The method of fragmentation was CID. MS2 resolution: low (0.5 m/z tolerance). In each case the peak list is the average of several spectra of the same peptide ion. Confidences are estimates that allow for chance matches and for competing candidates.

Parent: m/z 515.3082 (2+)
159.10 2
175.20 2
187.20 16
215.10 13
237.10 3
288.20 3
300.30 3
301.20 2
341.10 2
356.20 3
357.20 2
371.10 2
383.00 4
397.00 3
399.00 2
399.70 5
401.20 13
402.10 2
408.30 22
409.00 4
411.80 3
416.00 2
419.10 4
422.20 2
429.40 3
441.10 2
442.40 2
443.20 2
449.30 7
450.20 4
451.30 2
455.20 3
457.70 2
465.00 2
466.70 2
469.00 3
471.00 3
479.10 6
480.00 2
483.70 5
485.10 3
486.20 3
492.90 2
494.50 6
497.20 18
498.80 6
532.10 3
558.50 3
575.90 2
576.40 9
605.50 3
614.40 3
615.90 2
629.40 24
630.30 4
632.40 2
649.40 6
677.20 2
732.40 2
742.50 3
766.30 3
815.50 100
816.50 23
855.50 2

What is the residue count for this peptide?
Its length is 8 residues.

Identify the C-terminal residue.
Arginine, symbol R.

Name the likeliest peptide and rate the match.
TLWLDIIR
ID confidence: firm, 98%

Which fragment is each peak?
| m/z | ion |
|---|---|
| 159.10 | imm(W) |
| 175.20 | y(1) |
| 187.20 | a(2) |
| 215.10 | b(2) |
| 288.20 | y(2) |
| 401.20 | b(3) or y(3) |
| 408.30 | y(6)^2 |
| 629.40 | y(5) |
| 630.30 | y(5) 13C |
| 742.50 | b(6) |
| 815.50 | y(6) |
| 816.50 | y(6) 13C |
| 855.50 | b(7) |

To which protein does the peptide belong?
THO complex subunit 2 (tho2, Q09779), residues 576 to 583.